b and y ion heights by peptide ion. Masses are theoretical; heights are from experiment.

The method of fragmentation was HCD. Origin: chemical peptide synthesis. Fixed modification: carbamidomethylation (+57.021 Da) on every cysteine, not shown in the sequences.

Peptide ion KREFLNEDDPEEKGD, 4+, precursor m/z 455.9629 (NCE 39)
-----
mass:134.045, h:94, assignment:y1
mass:191.066, h:10, assignment:y2
mass:319.161, h:100, assignment:y3
mass:337.653, h:81, assignment:y6++
mass:337.703, h:16, assignment:b5++
mass:394.724, h:26, assignment:b6++
mass:448.204, h:63, assignment:y4
mass:459.246, h:37, assignment:b7++
mass:516.759, h:46, assignment:b8++
mass:561.314, h:28, assignment:b4
mass:574.273, h:52, assignment:b9++
mass:577.246, h:37, assignment:y5
mass:674.299, h:16, assignment:y6
mass:674.398, h:65, assignment:b5
mass:788.441, h:38, assignment:b6
-----

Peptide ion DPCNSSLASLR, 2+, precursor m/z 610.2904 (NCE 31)
-----
mass:175.119, h:16, assignment:y1
mass:213.087, h:18, assignment:b2
mass:288.203, h:9, assignment:y2
mass:373.118, h:46, assignment:b3
mass:375.235, h:26, assignment:y3
mass:446.272, h:43, assignment:y4
mass:487.161, h:9, assignment:b4
mass:504.251, h:10, assignment:y9++
mass:552.777, h:64, assignment:y10++
mass:559.356, h:28, assignment:y5
mass:574.193, h:8, assignment:b5
mass:646.388, h:53, assignment:y6
mass:733.420, h:79, assignment:y7
mass:845.346, h:2, assignment:b8
mass:847.463, h:100, assignment:y8
mass:1007.494, h:68, assignment:y9
-----

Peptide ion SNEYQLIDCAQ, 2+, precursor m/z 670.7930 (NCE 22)
-----
mass:147.076, h:42, assignment:y1
mass:202.082, h:6, assignment:b2
mass:218.114, h:34, assignment:y2
mass:331.125, h:16, assignment:b3
mass:378.144, h:16, assignment:y3
mass:493.171, h:100, assignment:y4
mass:494.188, h:26, assignment:b4
mass:606.255, h:40, assignment:y5
mass:622.247, h:20, assignment:b5
mass:719.339, h:36, assignment:y6
mass:735.331, h:39, assignment:b6
mass:847.398, h:11, assignment:y7
mass:848.415, h:47, assignment:b7
mass:963.442, h:5, assignment:b8
mass:1010.461, h:4, assignment:y8
mass:1123.472, h:5, assignment:b9
mass:1194.510, h:7, assignment:b10
-----

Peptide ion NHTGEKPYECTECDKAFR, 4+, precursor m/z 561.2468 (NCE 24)
-----
mass:252.109, h:45, assignment:b2
mass:261.163, h:6, assignment:y4++
mass:353.157, h:6, assignment:b3
mass:382.688, h:4, assignment:b7++
mass:393.224, h:6, assignment:y3
mass:398.692, h:6, assignment:y6++
mass:464.220, h:3, assignment:b8++
mass:513.737, h:3, assignment:y8++
mass:525.890, h:40, assignment:y12+++
mass:528.741, h:9, assignment:b9++
mass:539.221, h:4, assignment:b5
mass:568.589, h:5, assignment:y13+++
mass:593.753, h:8, assignment:y9++
mass:630.610, h:29, assignment:y15+++
mass:636.346, h:3, assignment:y5
mass:658.274, h:12, assignment:y10++
mass:659.280, h:6, assignment:b11++
mass:664.293, h:100, assignment:y16+++
mass:667.316, h:9, assignment:b6
mass:723.801, h:6, assignment:b12++
mass:739.806, h:8, assignment:y11++
mass:788.332, h:23, assignment:y12++
mass:796.377, h:4, assignment:y6
mass:861.330, h:5, assignment:b14++
-----

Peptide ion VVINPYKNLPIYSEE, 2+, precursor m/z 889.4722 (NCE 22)
-----
mass:148.060, h:10, assignment:y1
mass:199.144, h:43, assignment:b2
mass:277.103, h:30, assignment:y2
mass:312.228, h:25, assignment:b3
mass:364.135, h:63, assignment:y3
mass:426.271, h:40, assignment:b4
mass:521.308, h:7, assignment:b9++
mass:523.324, h:3, assignment:b5
mass:527.198, h:86, assignment:y4
mass:569.835, h:32, assignment:b10++
mass:626.377, h:39, assignment:b11++
mass:640.282, h:4, assignment:y5
mass:676.840, h:20, assignment:y11++
mass:686.387, h:6, assignment:b6
mass:707.908, h:45, assignment:b12++
mass:733.862, h:18, assignment:y12++
mass:737.335, h:99, assignment:y6
mass:751.424, h:29, assignment:b13++
mass:790.404, h:17, assignment:y13++
mass:814.482, h:4, assignment:b7
mass:815.946, h:12, assignment:b14++
mass:839.938, h:1, assignment:y14++
mass:850.419, h:6, assignment:y7
mass:928.525, h:8, assignment:b8
mass:964.462, h:3, assignment:y8
mass:1041.609, h:100, assignment:b9
mass:1092.557, h:5, assignment:y9
mass:1138.662, h:4, assignment:b10
mass:1251.746, h:77, assignment:b11
mass:1255.620, h:2, assignment:y10
mass:1352.673, h:41, assignment:y11
mass:1414.809, h:36, assignment:b12
mass:1466.716, h:12, assignment:y12
mass:1501.841, h:10, assignment:b13
mass:1579.800, h:3, assignment:y13
-----

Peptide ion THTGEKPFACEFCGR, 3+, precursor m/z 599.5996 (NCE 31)
-----
mass:175.119, h:2, assignment:y1
mass:232.140, h:3, assignment:y2
mass:239.114, h:100, assignment:b2
mass:340.162, h:12, assignment:b3
mass:376.190, h:2, assignment:b7++
mass:392.171, h:7, assignment:y3
mass:397.183, h:1, assignment:b4
mass:414.660, h:5, assignment:y6++
mass:449.725, h:2, assignment:b8++
mass:485.243, h:3, assignment:b9++
mass:526.226, h:5, assignment:b5
mass:539.240, h:20, assignment:y4
mass:565.258, h:2, assignment:b10++
mass:572.239, h:21, assignment:y9++
mass:629.780, h:2, assignment:b11++
mass:636.287, h:17, assignment:y10++
mass:654.321, h:4, assignment:b6
mass:668.282, h:18, assignment:y5
mass:700.808, h:2, assignment:y11++
mass:729.319, h:24, assignment:y12++
mass:779.842, h:84, assignment:y13++
mass:828.313, h:32, assignment:y6
mass:848.372, h:1, assignment:y14++
mass:898.442, h:1, assignment:b8
mass:899.350, h:31, assignment:y7
mass:969.479, h:1, assignment:b9
mass:1046.418, h:13, assignment:y8
mass:1129.510, h:1, assignment:b10
mass:1143.471, h:69, assignment:y9
mass:1271.566, h:1, assignment:y10
-----

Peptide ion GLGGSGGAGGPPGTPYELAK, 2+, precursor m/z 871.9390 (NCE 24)
-----
mass:147.113, h:16, assignment:y1
mass:171.113, h:3, assignment:b2
mass:218.150, h:26, assignment:y2
mass:228.134, h:2, assignment:b3
mass:285.156, h:4, assignment:b4
mass:331.234, h:17, assignment:y3
mass:372.188, h:10, assignment:b5
mass:429.209, h:6, assignment:b6
mass:460.277, h:9, assignment:y4
mass:486.231, h:6, assignment:b7
mass:536.787, h:11, assignment:y10++
mass:557.268, h:23, assignment:b8
mass:565.298, h:2, assignment:y11++
mass:593.809, h:1, assignment:y12++
mass:614.289, h:13, assignment:b9
mass:623.340, h:3, assignment:y5
mass:629.327, h:2, assignment:y13++
mass:657.838, h:3, assignment:y14++
mass:671.311, h:36, assignment:b10
mass:686.349, h:11, assignment:y15++
mass:720.393, h:64, assignment:y6
mass:729.865, h:12, assignment:y16++
mass:758.376, h:16, assignment:y17++
mass:768.363, h:6, assignment:b11
mass:786.886, h:58, assignment:y18++
mass:821.440, h:7, assignment:y7
mass:843.428, h:3, assignment:y19++
mass:865.416, h:2, assignment:b12
mass:878.462, h:9, assignment:y8
mass:922.438, h:4, assignment:b13
mass:975.515, h:20, assignment:y9
mass:1023.485, h:21, assignment:b14
mass:1072.567, h:100, assignment:y10
mass:1120.538, h:1, assignment:b15
mass:1129.589, h:36, assignment:y11
mass:1186.610, h:71, assignment:y12
mass:1257.647, h:15, assignment:y13
mass:1283.601, h:3, assignment:b16
mass:1314.669, h:12, assignment:y14
mass:1371.690, h:14, assignment:y15
mass:1412.644, h:6, assignment:b17
mass:1458.722, h:3, assignment:y16
mass:1515.744, h:1, assignment:y17
mass:1525.728, h:6, assignment:b18
mass:1572.765, h:2, assignment:y18
mass:1596.765, h:5, assignment:b19
-----

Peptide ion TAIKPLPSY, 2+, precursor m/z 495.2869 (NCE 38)
-----
mass:173.092, h:56, assignment:b2
mass:182.081, h:46, assignment:y1
mass:256.166, h:2, assignment:b5++
mass:269.113, h:21, assignment:y2
mass:286.176, h:11, assignment:b3
mass:312.708, h:1, assignment:b6++
mass:361.234, h:2, assignment:b7++
mass:366.166, h:100, assignment:y3
mass:409.245, h:1, assignment:y7++
mass:414.271, h:3, assignment:b4
mass:479.250, h:6, assignment:y4
mass:511.324, h:14, assignment:b5
mass:576.303, h:18, assignment:y5
mass:624.408, h:33, assignment:b6
mass:704.398, h:19, assignment:y6
mass:808.493, h:3, assignment:b8
mass:817.482, h:10, assignment:y7
mass:888.519, h:2, assignment:y8
-----

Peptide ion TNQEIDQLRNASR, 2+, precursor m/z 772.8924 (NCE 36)
-----
mass:175.119, h:26, assignment:y1
mass:216.098, h:15, assignment:b2
mass:262.151, h:6, assignment:y2
mass:333.188, h:5, assignment:y3
mass:344.156, h:14, assignment:b3
mass:422.741, h:100, assignment:y7++
mass:447.231, h:14, assignment:y4
mass:473.199, h:15, assignment:b4
mass:480.254, h:4, assignment:y8++
mass:536.797, h:17, assignment:y9++
mass:601.318, h:4, assignment:y10++
mass:603.332, h:1, assignment:y5
mass:665.347, h:6, assignment:y11++
mass:701.310, h:3, assignment:b6
mass:722.369, h:7, assignment:y12++
mass:844.475, h:7, assignment:y7
mass:959.502, h:2, assignment:y8
mass:1072.586, h:1, assignment:y9
mass:1098.554, h:3, assignment:b9
mass:1370.666, h:5, assignment:b12
-----

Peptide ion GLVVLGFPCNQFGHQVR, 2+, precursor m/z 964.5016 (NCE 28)
-----
mass:171.113, h:4, assignment:b2
mass:175.119, h:6, assignment:y1
mass:270.181, h:36, assignment:b3
mass:274.187, h:4, assignment:y2
mass:369.250, h:26, assignment:b4
mass:402.246, h:5, assignment:y3
mass:482.334, h:8, assignment:b5
mass:596.326, h:8, assignment:y5
mass:621.793, h:30, assignment:y10++
mass:686.424, h:13, assignment:b7
mass:695.328, h:15, assignment:y11++
mass:723.838, h:14, assignment:y12++
mass:743.395, h:5, assignment:y6
mass:780.380, h:17, assignment:y13++
mass:829.915, h:15, assignment:y14++
mass:871.453, h:4, assignment:y7
mass:879.449, h:4, assignment:y15++
mass:985.496, h:4, assignment:y8
mass:1145.527, h:4, assignment:y9
mass:1242.580, h:100, assignment:y10
mass:1389.648, h:12, assignment:y11
mass:1446.670, h:42, assignment:y12
mass:1526.757, h:1, assignment:b14
mass:1559.754, h:9, assignment:y13
mass:1658.822, h:1, assignment:y14
-----

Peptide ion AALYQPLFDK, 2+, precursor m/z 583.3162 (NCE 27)
-----
mass:143.081, h:22, assignment:b2
mass:147.113, h:4, assignment:y1
mass:256.166, h:51, assignment:b3
mass:262.140, h:11, assignment:y2
mass:310.176, h:1, assignment:y5++
mass:374.205, h:5, assignment:y6++
mass:409.208, h:13, assignment:y3
mass:419.229, h:10, assignment:b4
mass:455.737, h:8, assignment:y7++
mass:512.279, h:17, assignment:y8++
mass:522.292, h:3, assignment:y4
mass:547.287, h:6, assignment:b5
mass:547.798, h:3, assignment:y9++
mass:619.345, h:100, assignment:y5
mass:644.340, h:1, assignment:b6
mass:747.404, h:31, assignment:y6
mass:757.424, h:1, assignment:b7
mass:904.493, h:1, assignment:b8
mass:910.467, h:63, assignment:y7
mass:1019.520, h:1, assignment:b9
mass:1023.551, h:22, assignment:y8
mass:1094.588, h:2, assignment:y9
-----

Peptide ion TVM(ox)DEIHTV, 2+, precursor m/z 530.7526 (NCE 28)
-----
mass:110.071, h:3, assignment:immonium H
mass:118.086, h:1, assignment:y1
mass:201.123, h:43, assignment:b2
mass:219.134, h:7, assignment:y2
mass:348.159, h:4, assignment:b3
mass:356.193, h:17, assignment:y3
mass:421.689, h:10, assignment:b7++
mass:430.695, h:24, assignment:y7++
mass:463.186, h:2, assignment:b4
mass:469.277, h:6, assignment:y4
mass:472.213, h:3, assignment:b8++
mass:480.229, h:13, assignment:y8++
mass:592.228, h:2, assignment:b5
mass:598.320, h:5, assignment:y5
mass:705.312, h:1, assignment:b6
mass:713.346, h:21, assignment:y6
mass:842.371, h:19, assignment:b7
mass:860.382, h:100, assignment:y7
mass:959.450, h:2, assignment:y8
-----

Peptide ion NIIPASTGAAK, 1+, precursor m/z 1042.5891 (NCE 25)
-----
mass:228.134, h:7, assignment:b2
mass:289.187, h:1, assignment:y3
mass:341.218, h:7, assignment:b3
mass:346.208, h:5, assignment:y4
mass:438.271, h:1, assignment:b4
mass:447.256, h:6, assignment:y5
mass:509.308, h:1, assignment:b5
mass:534.288, h:9, assignment:y6
mass:596.340, h:1, assignment:b6
mass:605.325, h:1, assignment:y7
mass:697.388, h:2, assignment:b7
mass:702.378, h:100, assignment:y8
mass:754.409, h:2, assignment:b8
mass:815.462, h:12, assignment:y9
mass:825.446, h:6, assignment:b9
mass:896.484, h:8, assignment:b10
mass:928.546, h:2, assignment:y10
-----

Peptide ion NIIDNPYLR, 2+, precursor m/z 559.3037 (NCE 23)
-----
mass:175.119, h:3, assignment:y1
mass:228.134, h:50, assignment:b2
mass:288.203, h:1, assignment:y2
mass:331.685, h:1, assignment:y5++
mass:341.218, h:12, assignment:b3
mass:445.740, h:5, assignment:y7++
mass:451.266, h:1, assignment:y3
mass:456.245, h:3, assignment:b4
mass:502.282, h:4, assignment:y8++
mass:548.319, h:12, assignment:y4
mass:570.288, h:2, assignment:b5
mass:662.362, h:11, assignment:y5
mass:667.341, h:1, assignment:b6
mass:777.389, h:40, assignment:y6
mass:830.404, h:1, assignment:b7
mass:890.473, h:100, assignment:y7
mass:943.488, h:1, assignment:b8
mass:1003.557, h:1, assignment:y8
-----